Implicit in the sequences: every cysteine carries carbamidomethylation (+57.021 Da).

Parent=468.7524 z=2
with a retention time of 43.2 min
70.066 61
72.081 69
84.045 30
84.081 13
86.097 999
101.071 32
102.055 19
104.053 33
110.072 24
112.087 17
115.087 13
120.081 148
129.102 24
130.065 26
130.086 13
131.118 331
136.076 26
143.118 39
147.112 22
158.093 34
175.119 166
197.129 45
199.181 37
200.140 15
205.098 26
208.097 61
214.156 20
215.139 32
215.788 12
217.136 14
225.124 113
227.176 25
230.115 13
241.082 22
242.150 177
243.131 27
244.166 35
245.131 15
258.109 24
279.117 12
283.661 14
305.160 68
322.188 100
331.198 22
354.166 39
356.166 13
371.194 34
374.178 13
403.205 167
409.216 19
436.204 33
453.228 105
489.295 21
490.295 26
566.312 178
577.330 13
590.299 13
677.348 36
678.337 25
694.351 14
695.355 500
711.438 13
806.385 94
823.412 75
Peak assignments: 84.045 imm. E-H2O, 86.097 imm. L/I, 101.071 imm. Q, 102.055 imm. E, 104.053 imm. M, 112.087 imm. R-NH3, 120.081 imm. F, 158.093 y1-NH3, 175.119 y1, 214.156 a2, 217.136 int. LM-CO, 225.124 b2-NH3, 230.115 int. QE-CO, 242.150 b2, 245.131 int. LM, 258.109 int. QE, 279.117 int. MF, 283.661 y4 2+, 305.160 y2-NH3, 322.188 y2, 354.166 b3-NH3, 356.166 int. ELM-H2O, 371.194 b3, 374.178 int. ELM, 403.205 y6-H2O 2+, 436.204 y3-NH3, 453.228 y3, 566.312 y4, 677.348 y5-H2O, 695.355 y5, 806.385 y6-NH3, 823.412 y6
Rank 1: LQELMFR (confidence 0.99)
Calculated mass: 935.4899 Da; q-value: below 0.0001; From protein: Uncharacterized protein (FRAAL1164, Q0RRJ2); Stretches of unproven order: none

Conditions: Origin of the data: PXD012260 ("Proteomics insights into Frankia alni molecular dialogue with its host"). The sample was obtained from Frankia alni ACN14a. Proteins were proteolysed with trypsin. Spectra from Q Exactive.